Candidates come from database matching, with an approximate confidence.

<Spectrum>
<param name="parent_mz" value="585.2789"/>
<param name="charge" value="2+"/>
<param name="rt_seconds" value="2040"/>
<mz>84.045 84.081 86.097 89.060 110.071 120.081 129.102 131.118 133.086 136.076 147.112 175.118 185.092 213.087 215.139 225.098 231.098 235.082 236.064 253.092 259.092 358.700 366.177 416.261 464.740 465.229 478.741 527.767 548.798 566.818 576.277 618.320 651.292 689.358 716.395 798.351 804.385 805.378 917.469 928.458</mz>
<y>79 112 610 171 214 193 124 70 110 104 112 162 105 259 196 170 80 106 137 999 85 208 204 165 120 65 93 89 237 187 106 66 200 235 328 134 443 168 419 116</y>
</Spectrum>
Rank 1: DHLDASDLQR 99%
Precursor error: -3.4 ppm
Share of listed intensity explained: 52%
Backbone bonds with an ion: 7 of 9
Source protein: 1-phosphatidylinositol 4,5-bisphosphate phosphodiesterase eta-2 (Plch2, A2AP18)
Position in protein: 330-339
Measured neutral mass: 1168.543 Da
Ions assigned: 253.092 (b2); 86.097 (immonium L/I); 804.385 (y7); 917.469 (y8); 689.358 (y6); 110.071 (immonium H); 366.177 (b3); 225.098 (a2); 416.261 (y3); 175.118 (y1); 235.082 (b2-H2O); 576.277 (p-H2O++); 527.767 (y9++); 84.045 (immonium Q-NH3); 618.320 (y5)

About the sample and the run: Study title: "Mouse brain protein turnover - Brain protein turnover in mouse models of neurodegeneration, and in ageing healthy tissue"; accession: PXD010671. Biological source: Mus musculus. The study combines metabolic labelling of live mice with heavy lysine (K6) and proteomic profiling to measure protein turnover and abundance in brain and spinal cord. Mouse models of neurodegeneration (TgCRND8, App NL-F knockin, SOD1-G93A) at presymptomatic and symptomatic ages are compared with age-matched wild-type mice, and ageing wild-type mice are also compared. Experimental condition: medium: heavy lysine (13C6-lysine) diet. Proteins were cut into peptides with trypsin. Mass spectrometer Q Exactive, fragmentation HCD.